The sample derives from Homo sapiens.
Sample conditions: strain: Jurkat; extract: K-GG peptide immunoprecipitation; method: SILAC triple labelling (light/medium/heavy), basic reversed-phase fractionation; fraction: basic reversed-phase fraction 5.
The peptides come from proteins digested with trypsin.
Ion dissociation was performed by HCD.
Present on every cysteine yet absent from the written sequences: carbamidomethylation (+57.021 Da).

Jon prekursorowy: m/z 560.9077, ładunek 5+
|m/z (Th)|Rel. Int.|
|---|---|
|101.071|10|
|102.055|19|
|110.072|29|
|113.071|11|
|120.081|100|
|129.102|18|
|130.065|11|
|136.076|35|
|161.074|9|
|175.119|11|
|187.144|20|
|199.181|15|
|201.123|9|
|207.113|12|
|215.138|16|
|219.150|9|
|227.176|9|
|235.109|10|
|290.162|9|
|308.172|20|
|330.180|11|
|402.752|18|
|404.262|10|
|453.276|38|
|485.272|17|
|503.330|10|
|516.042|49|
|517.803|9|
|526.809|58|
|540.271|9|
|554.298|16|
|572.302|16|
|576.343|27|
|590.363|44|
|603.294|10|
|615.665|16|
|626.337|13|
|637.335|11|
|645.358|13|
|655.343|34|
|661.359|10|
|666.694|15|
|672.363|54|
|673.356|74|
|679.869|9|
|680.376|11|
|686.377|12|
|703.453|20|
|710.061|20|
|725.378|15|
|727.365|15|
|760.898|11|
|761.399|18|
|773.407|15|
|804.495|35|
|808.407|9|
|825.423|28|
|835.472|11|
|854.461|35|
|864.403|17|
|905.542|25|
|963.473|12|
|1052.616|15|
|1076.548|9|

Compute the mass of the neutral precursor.
It comes to 2799.502 Da, via (m/z − 1.00728) × 5.

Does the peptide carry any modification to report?
No reportable modification.

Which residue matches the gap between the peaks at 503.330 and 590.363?
Observed 87.033, residue mass 87.032, matched to serine (S).

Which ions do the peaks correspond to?
* 175.12 = y1
* 404.26 = y3
* 503.33 = y4
* 590.36 = y5
* 703.45 = y6
* 804.50 = y7
* 402.75 = y7(2+)
* 905.54 = y8
* 453.28 = y8(2+)
* 1052.62 = y9
* 526.81 = y9(2+)
* 576.34 = y10(2+)
* 854.46 = y15(2+)
* 615.67 = y16(3+)
* 672.36 = y18(3+)
* 710.06 = y19(3+)
* 485.27 = b4
* 572.30 = b5
* 673.36 = b6
* 725.38 = b13(2+)
* 760.90 = b14(2+)
* 825.42 = b15(2+)
* 517.80 = y9-18(2+)
* 120.08 = b2-18(2+)
* 554.30 = b5-18
* 655.34 = b6-18
* 645.36 = a6
* 187.14 = internal TI-28
* 201.12 = internal LS
* 215.14 = internal TI
* 308.17 = internal GIH
* 101.07 = imm(Q)
* 102.06 = imm(E)
* 110.07 = imm(H)
* 761.40 = b14(2+)+i

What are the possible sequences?
KQLDSTIGIHPVCAEVFTTLSVTKR
Conf.: 99%

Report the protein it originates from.
Thioredoxin reductase 1, cytoplasmic (TXNRD1, Q16881), residues 613 to 637.

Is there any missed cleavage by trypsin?
2, on the C-terminal side of K1 and K24.

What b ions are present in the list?
b4, b5, b6, b13, b14 and b15.

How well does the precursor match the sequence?
Error in ppm: +2.4 (calculated m/z 560.9063).